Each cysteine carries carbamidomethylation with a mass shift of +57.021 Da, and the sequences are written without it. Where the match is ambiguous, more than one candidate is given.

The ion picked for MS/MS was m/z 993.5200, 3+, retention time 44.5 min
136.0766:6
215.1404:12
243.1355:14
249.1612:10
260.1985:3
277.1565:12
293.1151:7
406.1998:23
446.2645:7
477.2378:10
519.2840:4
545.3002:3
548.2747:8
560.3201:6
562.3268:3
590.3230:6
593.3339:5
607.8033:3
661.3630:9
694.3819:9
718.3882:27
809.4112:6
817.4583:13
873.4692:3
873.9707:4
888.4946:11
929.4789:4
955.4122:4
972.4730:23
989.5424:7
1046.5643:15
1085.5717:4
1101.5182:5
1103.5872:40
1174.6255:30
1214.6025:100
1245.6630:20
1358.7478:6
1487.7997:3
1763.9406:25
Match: (+43.01)-MTRIKAAM(+15.99)PRIYELAAGGTAVGTGLNTR, probability 70% or (+43.01)-M(+15.99)TRIKAAMPRIYELAAGGTAVGTGLNTR, probability 20%
Taxon: Homo sapiens
Precursor neutral mass: 2977.538 Da
Annotated peaks, assuming the first: 136.08 -> imm(Y), 215.14 -> internal-EL-CO, 243.14 -> internal-EL, 249.16 -> internal-IY-CO, 277.16 -> internal-IY, 293.12 -> internal-YE, 406.20 -> internal-IYE, 477.24 -> internal-YELA, 519.28 -> internal-IYEL, 560.32 -> y5, 661.36 -> y6, 718.39 -> y7, 817.46 -> y8, 873.47 -> y18-H2O^2, 873.97 -> y18-H2O^2+i, 888.49 -> y9, 989.54 -> y10, 1046.56 -> y11, 1085.57 -> y12-H2O, 1103.59 -> y12, 1174.63 -> y13, 1245.66 -> y14, 1358.75 -> y15, 1487.80 -> y16, 1763.94 -> y18

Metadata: The biological material was derived from Homo sapiens. Dissociation method: HCD.